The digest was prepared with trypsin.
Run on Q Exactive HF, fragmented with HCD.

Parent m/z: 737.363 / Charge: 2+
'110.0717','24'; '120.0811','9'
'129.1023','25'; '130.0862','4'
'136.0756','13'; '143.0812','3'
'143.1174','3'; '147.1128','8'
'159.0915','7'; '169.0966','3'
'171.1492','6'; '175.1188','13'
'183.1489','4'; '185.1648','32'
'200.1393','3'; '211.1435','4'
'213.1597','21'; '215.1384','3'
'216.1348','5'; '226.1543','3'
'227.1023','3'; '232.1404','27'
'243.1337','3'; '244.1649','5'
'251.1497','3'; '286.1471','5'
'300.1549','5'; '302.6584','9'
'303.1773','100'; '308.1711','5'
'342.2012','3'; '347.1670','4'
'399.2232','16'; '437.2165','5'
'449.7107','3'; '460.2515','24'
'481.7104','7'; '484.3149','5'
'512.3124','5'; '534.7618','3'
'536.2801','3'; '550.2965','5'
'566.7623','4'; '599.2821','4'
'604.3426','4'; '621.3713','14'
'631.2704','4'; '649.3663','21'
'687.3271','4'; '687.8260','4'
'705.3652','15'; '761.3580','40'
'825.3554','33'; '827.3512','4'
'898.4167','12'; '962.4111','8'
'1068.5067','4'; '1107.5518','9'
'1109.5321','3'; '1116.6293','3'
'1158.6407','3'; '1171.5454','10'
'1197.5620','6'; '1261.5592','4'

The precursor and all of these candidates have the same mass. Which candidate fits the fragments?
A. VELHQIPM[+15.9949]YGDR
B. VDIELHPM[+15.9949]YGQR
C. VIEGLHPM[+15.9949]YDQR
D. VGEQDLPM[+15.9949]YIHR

C: VIEGLHPM[+15.9949]YDQR. In terms of matched b and y ions, the counts are 5 for A, 4 for B, 14 for C and 2 for D.

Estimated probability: 0.99
Ions assigned: 175.1188 (y1), 303.1773 (y2), 825.3554 (y6), 962.4111 (y7), 481.7104 (y7^2), 566.7623 (y9^2), 1261.5592 (y10), 687.8260 (y11^2), 213.1597 (b2), 342.2012 (b3), 399.2232 (b4), 512.3124 (b5), 649.3663 (b6), 1171.5454 (b10), 286.1471 (y2-17), 761.3580 (y6-64), 898.4167 (y7-64), 449.7107 (y7-64^2), 534.7618 (y9-64^2), 1197.5620 (y10-64), 1107.5518 (b10-64), 185.1648 (a2), 484.3149 (a5), 621.3713 (a6), 705.3652 (precursor-64^2), 215.1384 (int(IE-28)), 243.1337 (int(IE)), 251.1497 (int(LH)), 300.1549 (int(IEG)), 308.1711 (int(GLH)), 437.2165 (int(EGLH)), 110.0717 (immonium H), 136.0756 (immonium Y)